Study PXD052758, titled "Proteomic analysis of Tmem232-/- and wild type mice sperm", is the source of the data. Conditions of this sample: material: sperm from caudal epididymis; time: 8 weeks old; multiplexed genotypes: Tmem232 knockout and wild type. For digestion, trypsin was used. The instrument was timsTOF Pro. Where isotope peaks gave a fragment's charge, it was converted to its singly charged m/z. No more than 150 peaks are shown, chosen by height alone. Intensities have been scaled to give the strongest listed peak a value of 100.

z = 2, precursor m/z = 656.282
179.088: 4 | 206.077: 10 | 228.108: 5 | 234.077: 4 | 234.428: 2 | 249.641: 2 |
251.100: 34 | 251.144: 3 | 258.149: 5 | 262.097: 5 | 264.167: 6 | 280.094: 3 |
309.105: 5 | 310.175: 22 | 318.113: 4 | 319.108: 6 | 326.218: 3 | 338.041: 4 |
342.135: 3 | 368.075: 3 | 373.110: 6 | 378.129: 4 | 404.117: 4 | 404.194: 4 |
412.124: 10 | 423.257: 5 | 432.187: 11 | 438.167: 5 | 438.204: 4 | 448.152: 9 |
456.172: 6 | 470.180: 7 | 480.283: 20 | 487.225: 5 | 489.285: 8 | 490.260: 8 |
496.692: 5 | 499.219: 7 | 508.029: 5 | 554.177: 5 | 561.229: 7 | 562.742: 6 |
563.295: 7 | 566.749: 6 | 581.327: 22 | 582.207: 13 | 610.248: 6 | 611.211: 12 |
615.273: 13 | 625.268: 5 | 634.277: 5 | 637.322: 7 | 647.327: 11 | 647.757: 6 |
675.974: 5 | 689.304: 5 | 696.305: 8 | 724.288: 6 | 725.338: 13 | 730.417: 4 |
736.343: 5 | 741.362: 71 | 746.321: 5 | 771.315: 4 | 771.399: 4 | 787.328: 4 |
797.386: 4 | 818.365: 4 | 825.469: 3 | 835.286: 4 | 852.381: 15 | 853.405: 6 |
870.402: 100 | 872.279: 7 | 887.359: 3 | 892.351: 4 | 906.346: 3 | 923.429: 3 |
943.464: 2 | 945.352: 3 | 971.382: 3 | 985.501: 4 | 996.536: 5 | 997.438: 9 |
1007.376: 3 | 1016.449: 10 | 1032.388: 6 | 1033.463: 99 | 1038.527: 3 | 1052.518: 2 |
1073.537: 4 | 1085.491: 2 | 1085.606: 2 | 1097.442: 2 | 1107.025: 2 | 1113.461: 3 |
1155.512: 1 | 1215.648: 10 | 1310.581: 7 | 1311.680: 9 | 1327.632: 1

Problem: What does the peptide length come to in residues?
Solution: 10 residues long.

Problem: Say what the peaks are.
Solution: {"310.18": "y2", "423.26": "y3", "480.28": "y4", "581.33": "y5", "741.36": "y6", "870.40": "y7", "1033.46": "y8", "852.38": "y7-18", "1016.45": "y8-17", "251.10": "a2", "647.76": "parent-17^2+", "319.11": "internal-C(+57.02)TG", "432.19": "internal-C(+57.02)TGI", "438.17": "internal-YYE-18", "448.15": "internal-EC(+57.02)TG", "456.17": "internal-YYE"}

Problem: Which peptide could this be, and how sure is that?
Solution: DYYEC(+57.02)TGIYK
Confidence: 0.99